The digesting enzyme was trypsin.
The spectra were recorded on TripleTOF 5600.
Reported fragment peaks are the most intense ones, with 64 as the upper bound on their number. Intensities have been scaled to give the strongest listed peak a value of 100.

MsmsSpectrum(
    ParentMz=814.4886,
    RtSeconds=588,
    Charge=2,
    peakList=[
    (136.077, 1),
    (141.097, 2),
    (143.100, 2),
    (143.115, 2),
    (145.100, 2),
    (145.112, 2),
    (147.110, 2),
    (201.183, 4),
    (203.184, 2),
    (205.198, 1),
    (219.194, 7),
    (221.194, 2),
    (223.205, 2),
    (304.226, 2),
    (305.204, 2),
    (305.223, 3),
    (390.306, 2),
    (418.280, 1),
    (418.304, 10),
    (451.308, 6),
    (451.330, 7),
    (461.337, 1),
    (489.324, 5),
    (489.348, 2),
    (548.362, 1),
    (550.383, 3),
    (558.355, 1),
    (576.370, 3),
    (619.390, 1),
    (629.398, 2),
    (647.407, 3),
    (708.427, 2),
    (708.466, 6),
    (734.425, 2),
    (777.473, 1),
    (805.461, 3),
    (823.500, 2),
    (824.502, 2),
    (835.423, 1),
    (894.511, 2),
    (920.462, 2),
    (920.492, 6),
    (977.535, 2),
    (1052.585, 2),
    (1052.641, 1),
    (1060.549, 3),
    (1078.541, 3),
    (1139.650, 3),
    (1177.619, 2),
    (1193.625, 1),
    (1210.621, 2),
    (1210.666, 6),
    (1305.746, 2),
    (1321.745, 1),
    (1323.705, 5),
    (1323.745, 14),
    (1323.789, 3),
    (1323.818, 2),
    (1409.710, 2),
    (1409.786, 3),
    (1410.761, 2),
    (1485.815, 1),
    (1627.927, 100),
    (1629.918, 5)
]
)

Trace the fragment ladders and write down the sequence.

The precursor at m/z 814.4886, charge 2+, has a neutral mass of 1626.963 Da.

y ladder, read from the C-terminal end, beginning with water plus a proton (19.018):
y2 550.383: +531.365 = a gap (could be K(+304.21) + V, in either order)
y4 708.466: +158.083 = a gap (could be A + S, or G + T, in either order)
y6 894.511: +186.045 = a gap (could be A + D, or E + G, in either order)
y8 1052.585: +158.074 = a gap (could be A + S, or G + T, in either order)
y10 1210.666: +158.081 = a gap (could be A + S, or G + T, in either order)
Whole peptide (MH+) minus the last y ion: 417.30 = L/I with the terminal +304.21

The b ions, taken from the N-terminus, build up from a proton (1.007):
b1 418.304: +417.297 = L/I with the terminal +304.21
b3 576.370: +158.066 = a gap (could be A + S, or G + T, in either order)
b4 647.407: +71.037 = A
b5 734.425: +87.018 = S
b6 805.461: +71.036 = A
b7 920.492: +115.031 = D
b? 1177.619: +257.127 = a gap (could be A + W, in either order)
The whole peptide (MH+ - H2O) lies 432.34 above the last b ion, matching K(+304.21)

From b 1177.619, y 550.383 and the neutral mass: 99.02 = V

Combined: (itraq8)-L<gap 158.066>ASAD<gap 158.083>VK(itraq8). These steps give only the mass of each gap. L is written for L/I.

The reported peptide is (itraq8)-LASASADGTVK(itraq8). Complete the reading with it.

158.066 = AS (calculated 158.069)
158.083 = GT (calculated 158.069)
Its calculated mass is 1626.940 Da, and the precursor gives 1626.963.

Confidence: very strong, 99%
Peaks accounted for: 550.383 [y2 +VK(itraq8)], 708.466 [y4 +GT], 894.511 [y6 +AD], 1052.585 [y8 +AS], 1210.666 [y10 +AS], 418.304 [b1 +(itraq8)-L], 576.370 [b3 +AS], 647.407 [b4 +A], 734.425 [b5 +S], 805.461 [b6 +A], 920.492 [b7 +D], 977.535 [b8 +G], 1177.619 [b10 +TV], 1193.625 [y10-NH3], 558.355 [b3-H2O], 629.398 [b4-H2O], 1060.549 [b9-H2O], 390.306 [a1], 461.337 [a2], 548.362 [a3], 777.473 [a6]